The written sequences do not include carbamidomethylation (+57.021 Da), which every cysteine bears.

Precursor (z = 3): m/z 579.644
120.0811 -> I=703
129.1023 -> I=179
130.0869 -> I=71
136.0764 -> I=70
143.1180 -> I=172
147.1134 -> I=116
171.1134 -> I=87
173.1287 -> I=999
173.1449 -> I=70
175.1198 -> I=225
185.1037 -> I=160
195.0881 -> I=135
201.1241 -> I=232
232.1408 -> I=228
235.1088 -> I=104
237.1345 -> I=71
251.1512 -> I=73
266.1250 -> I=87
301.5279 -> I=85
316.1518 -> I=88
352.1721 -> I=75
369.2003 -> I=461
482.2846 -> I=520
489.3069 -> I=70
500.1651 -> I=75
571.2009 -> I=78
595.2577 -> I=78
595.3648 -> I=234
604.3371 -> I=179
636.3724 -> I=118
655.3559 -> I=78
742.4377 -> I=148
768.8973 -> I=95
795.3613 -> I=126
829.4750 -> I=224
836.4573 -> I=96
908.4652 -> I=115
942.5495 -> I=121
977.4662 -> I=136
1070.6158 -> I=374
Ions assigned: y1 +R at 175.1198, y2 +G at 232.1408, y3 +H at 369.2003, y3++ at 185.1037, y4 +L at 482.2846, y5 +L at 595.3648, y6 +F at 742.4377, y7 +S at 829.4750, y8 +L at 942.5495, y10 +GA at 1070.6158, y11++ +H at 604.3371, y14++ +DDV at 768.8973, b2 +SL at 201.1241, b3 +D at 316.1518, b8 at 795.3613, y3-NH3 at 352.1721, b10-H2O at 977.4662, a2 at 173.1287, int. HG at 195.0881, int. SF at 235.1088, int. VH at 237.1345, int. LH at 251.1512, int. HGA at 266.1250, imm F at 120.0811
Top candidate: SLDDVHGALSFLLHGR
Est. probability: 0.99
PTMs: none
Formula: C77H121N23O23
Matched intensity: 79%
Bonds covered: 12 of 15
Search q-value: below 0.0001
Measured neutral mass: 1735.910 Da

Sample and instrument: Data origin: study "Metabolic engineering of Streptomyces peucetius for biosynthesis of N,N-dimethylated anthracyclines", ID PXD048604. This one is from Streptomyces peucetius subsp. caesius. Digestion protease: trypsin. Precursors were fragmented using HCD; instrument: Q Exactive HF.